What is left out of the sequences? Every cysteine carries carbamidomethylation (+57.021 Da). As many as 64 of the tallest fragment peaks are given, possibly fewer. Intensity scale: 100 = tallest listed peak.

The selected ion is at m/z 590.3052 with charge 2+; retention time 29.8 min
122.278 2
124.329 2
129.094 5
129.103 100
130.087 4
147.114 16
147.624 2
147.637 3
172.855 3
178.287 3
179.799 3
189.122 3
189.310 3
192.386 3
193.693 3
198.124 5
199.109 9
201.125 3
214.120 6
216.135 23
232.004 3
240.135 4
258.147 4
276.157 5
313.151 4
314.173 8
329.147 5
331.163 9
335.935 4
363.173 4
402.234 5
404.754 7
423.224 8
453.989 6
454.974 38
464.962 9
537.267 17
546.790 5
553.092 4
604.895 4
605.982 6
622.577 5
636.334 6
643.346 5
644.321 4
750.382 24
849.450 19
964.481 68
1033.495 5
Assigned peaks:
- 147.114: y1
- 276.157: y2
- 423.224: y3
- 537.267: y4
- 636.334: y5
- 750.382: y6
- 849.450: y7
- 964.481: y8
- 546.790: y9++
- 216.135: b2
- 331.163: b3
- 643.346: b6
- 1033.495: b9
- 129.103: y1-H2O
- 130.087: y1-NH3
- 258.147: y2-H2O
- 198.124: b2-H2O
- 199.109: b2-NH3
- 313.151: b3-H2O
- 214.120: int VN
- 329.147: int DVN
Hits: {"SKDVNVNFEK": "high, 99%"}
Modifications: none | Mass error: +2.3 ppm | Bonds covered: 9 of 9 | Protein: Prostaglandin E synthase 3 (PTGES3, Q15185) | Taxon: Homo sapiens | Precursor neutral mass: 1178.596 Da

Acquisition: Sample from Homo sapiens. Fragmentation method: HCD.